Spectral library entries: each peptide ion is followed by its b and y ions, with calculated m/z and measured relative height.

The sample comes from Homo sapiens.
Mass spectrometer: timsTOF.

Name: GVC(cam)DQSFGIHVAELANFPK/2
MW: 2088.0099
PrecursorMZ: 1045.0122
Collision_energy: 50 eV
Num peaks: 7
244.166 61 y2
505.277 52 y4
560.213 86 b5
689.398 37 y6
851.335 38 b8
1101.478 100 b10
1125.605 11 y10

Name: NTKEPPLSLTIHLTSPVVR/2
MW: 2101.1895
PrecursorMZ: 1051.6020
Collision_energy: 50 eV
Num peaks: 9
274.187 81 y2
470.309 42 y4
473.235 92 b4
557.341 100 y5
771.472 69 y7
780.425 20 b7
908.531 26 y8
1322.779 61 y12
1532.916 20 y14

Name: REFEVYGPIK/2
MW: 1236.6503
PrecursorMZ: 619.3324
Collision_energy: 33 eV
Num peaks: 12
260.197 33 y2
357.250 41 y3
414.271 48 y4
562.262 23 b4
577.334 20 y5
661.330 60 b5
676.403 18 y6
824.394 35 b6
881.415 100 b7
952.514 19 y8
978.468 31 b8
1091.552 29 b9